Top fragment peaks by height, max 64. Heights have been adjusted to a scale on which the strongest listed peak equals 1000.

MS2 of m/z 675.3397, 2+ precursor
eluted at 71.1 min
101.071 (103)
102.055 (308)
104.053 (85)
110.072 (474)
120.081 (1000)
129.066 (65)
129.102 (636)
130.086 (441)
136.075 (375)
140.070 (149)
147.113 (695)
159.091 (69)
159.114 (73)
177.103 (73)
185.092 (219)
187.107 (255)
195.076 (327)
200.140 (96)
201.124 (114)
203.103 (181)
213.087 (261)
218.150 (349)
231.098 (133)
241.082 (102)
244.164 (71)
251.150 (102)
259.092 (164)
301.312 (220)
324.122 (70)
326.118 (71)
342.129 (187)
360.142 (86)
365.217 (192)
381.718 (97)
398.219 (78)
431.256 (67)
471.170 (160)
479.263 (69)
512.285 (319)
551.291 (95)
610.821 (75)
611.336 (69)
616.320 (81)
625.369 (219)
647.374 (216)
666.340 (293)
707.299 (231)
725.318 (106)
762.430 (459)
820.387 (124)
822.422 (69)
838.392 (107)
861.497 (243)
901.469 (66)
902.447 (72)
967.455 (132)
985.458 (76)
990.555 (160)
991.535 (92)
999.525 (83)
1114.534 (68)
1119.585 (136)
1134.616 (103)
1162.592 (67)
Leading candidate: ETEEVHLFFAK 0.99
Mods: none
Molecular formula: C63H92N14O19
Calculated monoisotopic mass: 1348.6663 Da
Bond coverage: 10 of 10
Taxon: Mus musculus
Observed mass: 1348.665 Da
Assigned peaks:
y1+ 147.113
y2+ 218.150
y3+ 365.217
y4+ 512.285
y5+ 625.369
y6+ 762.430
y6++ 381.718
y7+ 861.497
y7++ 431.256
y8+ 990.555
y9+ 1119.585
y10++ 610.821
b2+ 231.098
b3+ 360.142
b6+ 725.318
b7+ 838.392
b8+ 985.458
y1-H2O+ 129.102
y1-NH3+ 130.086
y2-H2O+ 200.140
y2-NH3+ 201.124
y9-H2O++ 551.291
b2-H2O+ 213.087
b3-H2O+ 342.129
b4-H2O+ 471.170
b6-H2O+ 707.299
b7-H2O+ 820.387
b8-H2O+ 967.455
b9-H2O+ 1114.534
a1+ 102.055
a2+ 203.103
precursor-H2O++ 666.340
int(EE-H2O) 241.082
int(HL) 251.150
int(EE) 259.092
int(HLF) 398.219
int(EVHL) 479.263
H immonium 110.072
F immonium 120.081

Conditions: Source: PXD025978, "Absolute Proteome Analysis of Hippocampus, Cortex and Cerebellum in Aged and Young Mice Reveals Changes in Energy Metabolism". organism=Mus musculus. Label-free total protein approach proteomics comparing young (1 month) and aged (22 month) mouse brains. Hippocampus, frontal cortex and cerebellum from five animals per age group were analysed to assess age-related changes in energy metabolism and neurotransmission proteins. Sample conditions: strain: C57BL/10J; extract: SDS lysate, MED FASP LysC and trypsin digest. The peptides result from digestion with trypsin. Instrument: Q Exactive HF; fragmentation: HCD.